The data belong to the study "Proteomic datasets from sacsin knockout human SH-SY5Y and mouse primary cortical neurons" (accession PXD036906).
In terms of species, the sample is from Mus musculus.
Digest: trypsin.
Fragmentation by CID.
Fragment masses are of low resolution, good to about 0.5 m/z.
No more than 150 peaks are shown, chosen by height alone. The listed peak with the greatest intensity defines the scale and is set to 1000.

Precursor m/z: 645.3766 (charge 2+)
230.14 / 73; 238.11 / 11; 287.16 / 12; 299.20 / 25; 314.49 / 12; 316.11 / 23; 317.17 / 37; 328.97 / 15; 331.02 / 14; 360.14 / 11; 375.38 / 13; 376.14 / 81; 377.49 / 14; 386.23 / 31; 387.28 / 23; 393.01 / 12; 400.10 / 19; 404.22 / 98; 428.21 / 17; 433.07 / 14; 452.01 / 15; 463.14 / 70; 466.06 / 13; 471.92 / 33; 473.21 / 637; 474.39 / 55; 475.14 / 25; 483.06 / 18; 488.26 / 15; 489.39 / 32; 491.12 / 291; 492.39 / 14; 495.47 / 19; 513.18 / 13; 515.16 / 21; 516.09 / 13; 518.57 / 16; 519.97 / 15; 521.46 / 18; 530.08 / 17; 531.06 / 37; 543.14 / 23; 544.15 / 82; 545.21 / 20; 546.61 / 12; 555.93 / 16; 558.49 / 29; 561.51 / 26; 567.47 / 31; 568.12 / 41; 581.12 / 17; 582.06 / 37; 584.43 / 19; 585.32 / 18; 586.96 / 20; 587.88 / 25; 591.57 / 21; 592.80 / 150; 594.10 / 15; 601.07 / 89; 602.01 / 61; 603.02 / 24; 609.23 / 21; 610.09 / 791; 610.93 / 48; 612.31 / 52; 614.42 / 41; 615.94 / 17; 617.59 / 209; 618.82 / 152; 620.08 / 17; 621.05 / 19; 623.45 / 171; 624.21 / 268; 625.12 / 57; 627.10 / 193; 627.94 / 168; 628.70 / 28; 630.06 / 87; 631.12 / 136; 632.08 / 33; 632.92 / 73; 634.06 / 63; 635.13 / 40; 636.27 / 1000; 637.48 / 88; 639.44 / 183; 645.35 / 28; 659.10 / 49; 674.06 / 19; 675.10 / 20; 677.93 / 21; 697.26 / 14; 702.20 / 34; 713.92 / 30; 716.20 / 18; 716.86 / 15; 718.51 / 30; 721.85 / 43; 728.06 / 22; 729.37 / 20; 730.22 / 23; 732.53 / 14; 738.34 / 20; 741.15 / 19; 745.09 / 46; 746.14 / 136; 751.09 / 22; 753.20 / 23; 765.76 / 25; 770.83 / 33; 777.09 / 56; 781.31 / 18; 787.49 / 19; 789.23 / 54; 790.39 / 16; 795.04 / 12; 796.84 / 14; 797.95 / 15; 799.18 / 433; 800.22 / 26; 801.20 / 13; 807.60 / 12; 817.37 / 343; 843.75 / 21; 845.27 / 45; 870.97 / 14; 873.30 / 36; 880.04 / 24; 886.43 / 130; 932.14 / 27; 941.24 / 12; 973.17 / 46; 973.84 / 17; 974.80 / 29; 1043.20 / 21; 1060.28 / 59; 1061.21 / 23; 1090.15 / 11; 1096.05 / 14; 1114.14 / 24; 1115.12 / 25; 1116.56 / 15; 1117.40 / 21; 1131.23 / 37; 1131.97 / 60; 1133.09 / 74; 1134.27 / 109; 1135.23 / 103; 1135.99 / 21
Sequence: (+229.16)-SSSPASAPK(+229.16)
P(correct): 0.99
PTMs: a TMT 6/10/11-plex tag on the N-terminus and a TMT 6/10/11-plex tag on K9
Bond coverage: 6 of 8
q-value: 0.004
Source protein: Neural cell adhesion molecule 1 (Ncam1, P13595)
Residues: 885-893
Termini: one end was not made by the enzyme
Labelled peaks: 473.21 y2, 544.15 y3, 631.12 y4, 799.18 y6, 886.43 y7, 317.17 b1, 404.22 b2, 491.12 b3, 659.10 b5, 746.14 b6, 817.37 b7, 386.23 b2-H2O, 463.14 a3, 376.14 y1 or a2, 636.27 parent-H2O(2+), 474.39 y2+i, 545.21 y3+i, 632.08 y4+i, 800.22 y6+i